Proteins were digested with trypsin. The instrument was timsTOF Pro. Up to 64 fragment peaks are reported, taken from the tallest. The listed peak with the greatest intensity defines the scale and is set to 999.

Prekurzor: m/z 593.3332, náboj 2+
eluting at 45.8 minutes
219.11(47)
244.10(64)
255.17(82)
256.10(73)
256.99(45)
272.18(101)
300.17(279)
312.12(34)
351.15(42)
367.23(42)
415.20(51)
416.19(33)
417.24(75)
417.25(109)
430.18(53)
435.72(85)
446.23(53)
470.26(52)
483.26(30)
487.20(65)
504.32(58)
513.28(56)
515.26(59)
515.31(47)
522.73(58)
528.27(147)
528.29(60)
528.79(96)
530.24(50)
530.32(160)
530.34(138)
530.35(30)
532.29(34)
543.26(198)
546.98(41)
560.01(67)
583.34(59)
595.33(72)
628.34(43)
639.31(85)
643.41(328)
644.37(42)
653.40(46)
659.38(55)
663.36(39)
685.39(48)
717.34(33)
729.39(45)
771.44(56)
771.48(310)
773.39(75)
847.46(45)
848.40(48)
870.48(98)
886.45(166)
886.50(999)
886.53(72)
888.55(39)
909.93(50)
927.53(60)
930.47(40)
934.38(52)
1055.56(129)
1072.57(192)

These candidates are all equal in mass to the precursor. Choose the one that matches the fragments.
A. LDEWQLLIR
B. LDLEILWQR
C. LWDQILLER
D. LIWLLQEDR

C, namely LWDQILLER.

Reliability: 99%
Fragment annotation: 417.25 y3; 530.34 y4; 643.41 y5; 771.48 y6; 886.50 y7; 1072.57 y8; 300.17 b2; 415.20 b3; 543.26 b4; 1055.56 y8-NH3; 528.27 y8-NH3(2+); 639.31 b5-NH3; 272.18 a2; 515.26 a4; 244.10 internal-DQ; 470.26 internal-DQIL